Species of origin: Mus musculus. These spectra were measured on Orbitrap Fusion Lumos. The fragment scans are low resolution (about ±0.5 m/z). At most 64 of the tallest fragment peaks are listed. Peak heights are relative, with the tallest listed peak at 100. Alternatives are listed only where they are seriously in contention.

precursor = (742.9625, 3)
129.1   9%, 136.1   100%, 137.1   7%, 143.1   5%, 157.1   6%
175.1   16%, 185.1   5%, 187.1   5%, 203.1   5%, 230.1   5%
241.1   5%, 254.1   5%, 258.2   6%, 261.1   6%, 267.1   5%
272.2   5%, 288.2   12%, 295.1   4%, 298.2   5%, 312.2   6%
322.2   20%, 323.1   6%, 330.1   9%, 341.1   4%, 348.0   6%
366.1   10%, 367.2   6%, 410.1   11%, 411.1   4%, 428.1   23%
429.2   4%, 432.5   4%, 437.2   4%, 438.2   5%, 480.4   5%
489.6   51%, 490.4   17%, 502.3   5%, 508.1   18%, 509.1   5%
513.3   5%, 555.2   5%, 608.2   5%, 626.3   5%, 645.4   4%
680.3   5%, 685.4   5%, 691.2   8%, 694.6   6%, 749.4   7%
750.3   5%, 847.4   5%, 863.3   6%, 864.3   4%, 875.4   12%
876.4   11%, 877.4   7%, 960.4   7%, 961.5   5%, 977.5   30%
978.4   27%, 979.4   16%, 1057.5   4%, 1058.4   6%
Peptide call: SDYMEIQEGVNNS[+79.9663]NEDFR (99%)
Molecular formula: C88H132N25O39PS
Precursor mass error: +3.8 ppm
Bonds covered: 7 of 17
Protein match: Potassium voltage-gated channel subfamily A member 2 (Kcna2, P63141)
Species: Mus musculus
Neutral mass: 2225.866 Da
Order taken from the database: S1-D2, M4-E5, I6-S13, N14-E15
Identified fragments: 175.1 = y1 | 322.2 = y2 | 437.2 = y3 | 680.3 = y5 | 203.1 = b2 | 366.1 = b3 | 626.3 = b5 | 157.1 = y1-H2O | 749.4 = y6-H3PO4 | 863.3 = y7-H3PO4 | 977.5 = y8-H3PO4 | 489.6 = y8-H3PO4++ | 185.1 = b2-H2O | 348.0 = b3-H2O | 608.2 = b5-H2O | 136.1 = imm(Y)